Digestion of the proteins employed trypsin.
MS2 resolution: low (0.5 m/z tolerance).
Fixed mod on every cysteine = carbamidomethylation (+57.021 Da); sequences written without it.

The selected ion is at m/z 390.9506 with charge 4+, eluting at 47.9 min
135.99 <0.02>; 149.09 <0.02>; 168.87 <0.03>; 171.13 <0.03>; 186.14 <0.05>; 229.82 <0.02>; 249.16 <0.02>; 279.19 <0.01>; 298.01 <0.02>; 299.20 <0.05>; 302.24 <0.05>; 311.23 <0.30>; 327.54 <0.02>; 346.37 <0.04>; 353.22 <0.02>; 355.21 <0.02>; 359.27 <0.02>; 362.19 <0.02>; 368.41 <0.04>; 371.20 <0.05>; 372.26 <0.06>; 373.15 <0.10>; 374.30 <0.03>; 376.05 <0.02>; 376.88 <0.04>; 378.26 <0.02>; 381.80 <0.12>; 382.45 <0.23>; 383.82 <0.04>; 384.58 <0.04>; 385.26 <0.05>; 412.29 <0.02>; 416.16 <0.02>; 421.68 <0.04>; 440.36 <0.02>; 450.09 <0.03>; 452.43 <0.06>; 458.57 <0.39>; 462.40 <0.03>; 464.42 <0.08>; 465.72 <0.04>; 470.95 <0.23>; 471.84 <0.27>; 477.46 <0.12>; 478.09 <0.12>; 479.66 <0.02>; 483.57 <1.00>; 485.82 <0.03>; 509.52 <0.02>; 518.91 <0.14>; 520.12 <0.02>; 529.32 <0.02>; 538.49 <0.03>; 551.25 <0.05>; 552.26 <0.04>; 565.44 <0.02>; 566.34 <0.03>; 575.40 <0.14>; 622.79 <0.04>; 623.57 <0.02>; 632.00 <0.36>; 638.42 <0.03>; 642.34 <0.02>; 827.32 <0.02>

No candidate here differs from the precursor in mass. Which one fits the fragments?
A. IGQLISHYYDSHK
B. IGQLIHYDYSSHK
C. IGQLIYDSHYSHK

It's B: IGQLIHYDYSSHK. Matched b and y ions: 16 for A, 21 for B and 14 for C.

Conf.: 99%
Annotation:
y12 3+	483.57
y4 or y11-H2O 3+	458.57
y10 2+	632.00
y5 2+	311.23
b8 2+	470.95
y8 2+	518.91
y9 2+	575.40
y12-H2O 3+	477.46
y11 3+	464.42
b3	299.20
y3	371.20
b2	171.13